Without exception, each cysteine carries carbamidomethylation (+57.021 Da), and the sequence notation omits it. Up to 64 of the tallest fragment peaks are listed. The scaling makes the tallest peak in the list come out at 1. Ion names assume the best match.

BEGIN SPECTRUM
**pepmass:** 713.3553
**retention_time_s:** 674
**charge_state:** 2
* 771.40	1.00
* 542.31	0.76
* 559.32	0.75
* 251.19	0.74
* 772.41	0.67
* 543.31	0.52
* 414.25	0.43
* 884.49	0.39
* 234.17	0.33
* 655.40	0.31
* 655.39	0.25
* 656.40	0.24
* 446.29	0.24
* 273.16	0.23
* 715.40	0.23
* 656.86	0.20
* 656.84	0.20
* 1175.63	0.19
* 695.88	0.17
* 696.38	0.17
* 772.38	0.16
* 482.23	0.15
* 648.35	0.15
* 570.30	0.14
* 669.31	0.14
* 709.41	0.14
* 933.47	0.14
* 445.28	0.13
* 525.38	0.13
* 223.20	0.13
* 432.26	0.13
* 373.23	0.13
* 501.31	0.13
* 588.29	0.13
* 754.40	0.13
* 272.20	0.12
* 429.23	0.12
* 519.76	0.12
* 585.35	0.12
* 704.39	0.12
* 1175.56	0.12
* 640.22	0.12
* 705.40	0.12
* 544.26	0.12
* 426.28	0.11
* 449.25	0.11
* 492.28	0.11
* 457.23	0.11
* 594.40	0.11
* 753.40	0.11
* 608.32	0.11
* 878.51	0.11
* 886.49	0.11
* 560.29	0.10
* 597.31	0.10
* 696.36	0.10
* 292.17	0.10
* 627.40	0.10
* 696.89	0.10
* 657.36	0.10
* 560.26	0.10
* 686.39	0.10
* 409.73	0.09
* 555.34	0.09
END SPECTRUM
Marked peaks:
771.40 y7
542.31 b4
559.32 y5
251.19 b2
414.25 b3
884.49 y8
234.17 y2
655.40 b5
656.86 y11²⁺
1175.63 y10
772.38 y7 13C
445.28 y4
525.38 b4-NH3
223.20 a2
754.40 y7-NH3
704.39 p-H2O²⁺
753.40 y7-H2O
627.40 a5
560.26 y5 13C
Match: LHYQIPDNPNSK (very strong)
Molecular formula: C63H96N18O20 | Theoretical neutral mass: 1424.7048 Da | Intensity explained: 47% | Cleavages seen: 8 of 11 | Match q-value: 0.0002 | Measured neutral mass: 1424.696 Da | Specificity: one end was not made by the enzyme

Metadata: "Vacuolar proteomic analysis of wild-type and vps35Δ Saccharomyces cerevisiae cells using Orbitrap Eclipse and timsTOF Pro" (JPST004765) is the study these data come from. Organism of origin: Saccharomyces cerevisiae. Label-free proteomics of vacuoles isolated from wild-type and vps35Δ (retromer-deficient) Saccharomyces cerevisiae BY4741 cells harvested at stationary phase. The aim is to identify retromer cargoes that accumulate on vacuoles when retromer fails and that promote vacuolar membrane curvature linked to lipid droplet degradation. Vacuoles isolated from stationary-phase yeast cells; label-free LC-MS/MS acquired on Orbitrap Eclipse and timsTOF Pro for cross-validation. Conditions of this sample: strain: BY4741; material: isolated vacuoles; genotype: wild type; time: stationary phase. Proteins were cut into peptides with trypsin. Low-resolution MS/MS; allow 0.5 m/z on fragment masses.